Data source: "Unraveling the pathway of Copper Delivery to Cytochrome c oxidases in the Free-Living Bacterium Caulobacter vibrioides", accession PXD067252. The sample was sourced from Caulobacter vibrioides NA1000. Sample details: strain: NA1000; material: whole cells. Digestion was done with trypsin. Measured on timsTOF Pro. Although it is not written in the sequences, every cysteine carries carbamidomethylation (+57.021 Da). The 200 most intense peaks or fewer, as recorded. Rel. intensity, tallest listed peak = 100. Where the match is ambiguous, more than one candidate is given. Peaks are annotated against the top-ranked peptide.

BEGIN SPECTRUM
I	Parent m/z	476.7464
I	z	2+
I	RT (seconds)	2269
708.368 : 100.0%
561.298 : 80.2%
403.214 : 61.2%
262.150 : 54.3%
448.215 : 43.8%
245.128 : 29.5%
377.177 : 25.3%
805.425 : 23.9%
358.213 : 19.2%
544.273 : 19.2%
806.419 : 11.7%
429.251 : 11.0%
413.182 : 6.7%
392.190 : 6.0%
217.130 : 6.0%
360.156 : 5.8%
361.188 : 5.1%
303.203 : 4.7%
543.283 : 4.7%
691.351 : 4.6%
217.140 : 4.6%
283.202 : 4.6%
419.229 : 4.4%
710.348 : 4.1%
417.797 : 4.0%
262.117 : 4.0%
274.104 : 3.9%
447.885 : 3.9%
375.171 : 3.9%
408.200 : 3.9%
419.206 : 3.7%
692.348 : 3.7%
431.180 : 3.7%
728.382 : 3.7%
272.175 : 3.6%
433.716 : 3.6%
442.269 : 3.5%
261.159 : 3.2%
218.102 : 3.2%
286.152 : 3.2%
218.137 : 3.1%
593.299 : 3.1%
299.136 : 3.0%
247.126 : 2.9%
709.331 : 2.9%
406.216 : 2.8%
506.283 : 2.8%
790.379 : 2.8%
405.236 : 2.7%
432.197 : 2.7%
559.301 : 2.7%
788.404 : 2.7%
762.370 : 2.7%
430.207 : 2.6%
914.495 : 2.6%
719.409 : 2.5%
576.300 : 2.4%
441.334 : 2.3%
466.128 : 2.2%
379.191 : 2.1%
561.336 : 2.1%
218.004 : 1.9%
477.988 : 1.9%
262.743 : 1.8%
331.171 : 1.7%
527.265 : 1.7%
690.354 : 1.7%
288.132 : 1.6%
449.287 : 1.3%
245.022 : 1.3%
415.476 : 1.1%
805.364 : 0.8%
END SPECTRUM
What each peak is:
- 262.15: y2
- 377.18: y3
- 448.22: y4
- 561.30: y5
- 708.37: y6
- 805.43: y7
- 403.21: y7 2+
- 245.13: b2
- 691.35: b6
- 430.21: y4-H2O
- 543.28: y5-H2O
- 544.27: y5-NH3
- 690.35: y6-H2O
- 217.13: a2
- 261.16: int FL
- 274.10: int AN[Deamidated]S
- 358.21: int PFL
- 429.25: int PFLA
- 692.35: b6 isotope
Likeliest peptide: FPFLAN[Deamidated]SR (prob. 0.99)
Calculated monoisotopic mass: 951.4814 Da
Intensity explained: 74%
Cleavages seen: 6 of 7
Stretches of unproven order: S7-R8